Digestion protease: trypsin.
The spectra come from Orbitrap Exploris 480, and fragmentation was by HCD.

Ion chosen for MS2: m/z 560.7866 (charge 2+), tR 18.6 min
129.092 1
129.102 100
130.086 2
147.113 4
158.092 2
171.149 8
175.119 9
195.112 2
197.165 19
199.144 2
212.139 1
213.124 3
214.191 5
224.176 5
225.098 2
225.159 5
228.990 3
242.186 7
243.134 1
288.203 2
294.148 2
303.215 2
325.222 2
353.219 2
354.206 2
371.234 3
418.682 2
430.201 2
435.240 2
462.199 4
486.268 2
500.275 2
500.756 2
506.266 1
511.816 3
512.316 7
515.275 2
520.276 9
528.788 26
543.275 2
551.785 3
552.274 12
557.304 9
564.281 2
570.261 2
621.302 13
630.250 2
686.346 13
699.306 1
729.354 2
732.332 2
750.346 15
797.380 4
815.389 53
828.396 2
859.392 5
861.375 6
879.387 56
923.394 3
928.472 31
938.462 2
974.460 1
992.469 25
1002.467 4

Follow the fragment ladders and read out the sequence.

The precursor ion (m/z 560.7866, charge 2+) has a neutral mass of 1119.559 Da.

y ions: C-terminus first, starting mass water plus a proton (19.018):
y1 175.119: +156.101 = R
y2 288.203: +113.084 = L/I
y3 435.240: +147.037 = M(+15.99)
y4 564.281: +129.041 = E
y5 621.302: +57.021 = G
y6 750.346: +129.044 = E
y7 879.387: +129.041 = E
y8 992.469: +113.082 = L/I
From the last y ion to the whole peptide (MH+): 128.10 = K

b fragments, read from the N-terminus, starting with one proton (1.007):
b2 242.186: +241.179 = maybe K + L/I; order not shown
b3 371.234: +129.048 = E
b4 500.275: +129.041 = E

The matching peptide is KIEEGEM[Oxidation]IR; 1119.559 Da is its calculated mass. The mass differences alone cannot distinguish L from I.

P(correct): 99%
Assigned peaks: 175.119 (y1), 288.203 (y2), 435.240 (y3), 564.281 (y4), 621.302 (y5), 750.346 (y6), 879.387 (y7), 992.469 (y8), 242.186 (b2), 371.234 (b3), 500.275 (b4), 158.092 (y1-NH3), 557.304 (y5-CH4SO), 686.346 (y6-CH4SO), 732.332 (y6-H2O), 815.389 (y7-CH4SO), 861.375 (y7-H2O), 928.472 (y8-CH4SO), 974.460 (y8-H2O), 224.176 (b2-H2O), 225.159 (b2-NH3), 353.219 (b3-H2O), 354.206 (b3-NH3), 214.191 (a2), 528.788 (precursor-CH4SO++), 551.785 (precursor-H2O++), 552.274 (precursor-NH3++)